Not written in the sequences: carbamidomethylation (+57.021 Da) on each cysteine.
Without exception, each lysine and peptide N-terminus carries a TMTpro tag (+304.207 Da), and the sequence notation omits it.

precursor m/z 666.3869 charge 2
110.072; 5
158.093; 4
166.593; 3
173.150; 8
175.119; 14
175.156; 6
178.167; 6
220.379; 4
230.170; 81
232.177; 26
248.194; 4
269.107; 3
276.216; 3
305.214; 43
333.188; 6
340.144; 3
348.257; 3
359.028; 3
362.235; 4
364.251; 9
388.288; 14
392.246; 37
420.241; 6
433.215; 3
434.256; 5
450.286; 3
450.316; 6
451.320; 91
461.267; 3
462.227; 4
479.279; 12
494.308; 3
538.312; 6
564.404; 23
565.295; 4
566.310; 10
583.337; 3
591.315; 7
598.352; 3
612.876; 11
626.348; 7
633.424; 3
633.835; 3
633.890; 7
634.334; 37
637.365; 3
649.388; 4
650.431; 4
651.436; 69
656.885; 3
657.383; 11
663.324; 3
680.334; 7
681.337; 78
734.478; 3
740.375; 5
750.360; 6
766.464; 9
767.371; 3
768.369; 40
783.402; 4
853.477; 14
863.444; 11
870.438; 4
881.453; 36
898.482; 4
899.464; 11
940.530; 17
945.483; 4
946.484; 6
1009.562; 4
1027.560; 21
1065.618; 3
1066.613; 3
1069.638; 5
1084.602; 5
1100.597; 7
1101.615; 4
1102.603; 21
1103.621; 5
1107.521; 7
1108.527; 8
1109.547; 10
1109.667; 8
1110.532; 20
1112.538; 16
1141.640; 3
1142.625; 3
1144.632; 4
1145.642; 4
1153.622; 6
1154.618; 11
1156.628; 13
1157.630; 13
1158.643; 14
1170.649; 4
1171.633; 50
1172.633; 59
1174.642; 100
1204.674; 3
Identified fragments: 451.320 is y1, 564.404 is y2, 651.436 is y3, 766.464 is y4, 940.530 is y6, 392.246 is b1, 479.279 is b2, 566.310 is b3, 681.337 is b4, 768.369 is b5, 881.453 is b6, 633.424 is y3-H2O, 461.267 is b2-H2O, 663.324 is b4-H2O, 750.360 is b5-H2O, 863.444 is b6-H2O, 364.251 is a1, 538.312 is a3, 740.375 is a5, 657.383 is prec-H2O++, 305.214 is intact tag
Proposed sequence: SSSDSLK
P(correct): 0.95
Could also be: SSSDSIK 0.05
These differ only by I and L, which have the same mass.
Calculated monoisotopic mass: 1330.7589 Da | Error: +0.2 ppm | Share of listed intensity explained: 39% | Bond coverage: 6 of 6 | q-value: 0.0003

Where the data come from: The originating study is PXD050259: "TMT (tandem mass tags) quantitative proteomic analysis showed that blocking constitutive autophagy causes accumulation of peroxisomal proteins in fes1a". Material from Arabidopsis thaliana was analysed. The sample: material: seedlings; medium: MS solid medium. enzyme=trypsin. Instrument: Q Exactive HF, HCD.